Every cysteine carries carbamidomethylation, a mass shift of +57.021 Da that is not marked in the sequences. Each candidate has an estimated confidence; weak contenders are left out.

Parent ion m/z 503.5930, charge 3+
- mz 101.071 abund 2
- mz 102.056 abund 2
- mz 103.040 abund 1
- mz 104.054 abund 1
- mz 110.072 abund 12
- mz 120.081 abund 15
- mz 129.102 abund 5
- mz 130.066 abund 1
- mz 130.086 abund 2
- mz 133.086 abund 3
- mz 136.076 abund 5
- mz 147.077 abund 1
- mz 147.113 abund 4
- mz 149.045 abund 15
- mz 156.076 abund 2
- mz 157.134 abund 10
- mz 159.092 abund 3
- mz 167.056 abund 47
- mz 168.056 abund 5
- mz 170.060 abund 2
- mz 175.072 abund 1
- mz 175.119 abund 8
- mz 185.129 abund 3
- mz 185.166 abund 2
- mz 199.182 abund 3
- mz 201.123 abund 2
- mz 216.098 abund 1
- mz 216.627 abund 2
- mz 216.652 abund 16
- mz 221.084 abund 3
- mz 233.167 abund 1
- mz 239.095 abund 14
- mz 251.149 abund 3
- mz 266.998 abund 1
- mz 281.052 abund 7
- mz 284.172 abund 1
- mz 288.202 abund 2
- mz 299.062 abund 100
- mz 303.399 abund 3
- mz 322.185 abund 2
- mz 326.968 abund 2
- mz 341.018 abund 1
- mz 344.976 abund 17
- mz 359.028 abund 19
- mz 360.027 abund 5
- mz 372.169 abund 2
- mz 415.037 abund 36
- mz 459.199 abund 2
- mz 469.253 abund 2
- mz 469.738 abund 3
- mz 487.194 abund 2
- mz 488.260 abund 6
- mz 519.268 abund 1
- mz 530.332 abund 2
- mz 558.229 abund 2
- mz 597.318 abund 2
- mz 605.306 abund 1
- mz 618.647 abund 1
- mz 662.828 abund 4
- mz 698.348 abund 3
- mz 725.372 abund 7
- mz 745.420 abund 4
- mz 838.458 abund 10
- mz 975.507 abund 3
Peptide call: LADSFHLQQFFR - 99%
Formula: C71H101N19O18 | Calculated monoisotopic mass: 1507.7572 Da | Cleavages seen: 10 of 11 | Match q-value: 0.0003 | Protein match: Spectrin alpha chain, non-erythrocytic 1 (SPTAN1, Q13813) | Protein positions: 569-580 | Protein's organism: Homo sapiens | Measured neutral mass: 1507.757 Da | Residues whose order the peaks leave open: S4-F5
Fragment ions:
101.071 immonium Q
110.072 immonium H
120.081 immonium F
157.134 a2
175.119 y1
185.129 b2
322.185 y2
469.253 y3
488.260 y7++
597.318 y4
605.306 y9++
662.828 y10++
698.348 y11++
725.372 y5
838.458 y6
975.507 y7

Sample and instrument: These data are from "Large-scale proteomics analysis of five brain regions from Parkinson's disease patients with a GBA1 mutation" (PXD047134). Taxon: Homo sapiens. Conditions of this sample: material: brain tissue; clinical group: idiopathic Parkinson's disease. The peptides result from digestion with trypsin. The measurements used Q Exactive HF as the mass spectrometer and HCD for fragmentation.